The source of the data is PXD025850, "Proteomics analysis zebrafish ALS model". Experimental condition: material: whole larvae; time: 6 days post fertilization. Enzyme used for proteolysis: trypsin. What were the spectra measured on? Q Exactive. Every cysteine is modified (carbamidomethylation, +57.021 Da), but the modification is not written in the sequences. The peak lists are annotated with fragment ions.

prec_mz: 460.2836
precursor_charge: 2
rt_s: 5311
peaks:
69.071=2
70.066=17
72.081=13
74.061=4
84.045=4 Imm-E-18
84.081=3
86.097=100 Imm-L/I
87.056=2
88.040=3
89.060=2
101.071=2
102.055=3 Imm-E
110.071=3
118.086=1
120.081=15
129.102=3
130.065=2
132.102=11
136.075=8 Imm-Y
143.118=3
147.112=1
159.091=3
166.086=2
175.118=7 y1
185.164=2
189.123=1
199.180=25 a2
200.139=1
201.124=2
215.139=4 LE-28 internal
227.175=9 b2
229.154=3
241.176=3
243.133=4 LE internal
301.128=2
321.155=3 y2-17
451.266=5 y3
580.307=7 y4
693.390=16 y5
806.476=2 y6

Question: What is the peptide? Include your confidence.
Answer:
- LLLELYR (confidence 98%)

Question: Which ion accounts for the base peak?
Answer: Peak m/z 86.097 -> Imm-L/I: the immonium ion of leucine or isoleucine.

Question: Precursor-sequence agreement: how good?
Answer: Theoretical m/z = 460.2842, thus error = -1.3 ppm.

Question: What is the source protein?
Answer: Uncharacterized protein isoform X1 (ganaba, A0AC58JGY4), residues 79 to 85 (shared; other genes: 1).

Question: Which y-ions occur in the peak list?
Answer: y1, y3, y4, y5 and y6.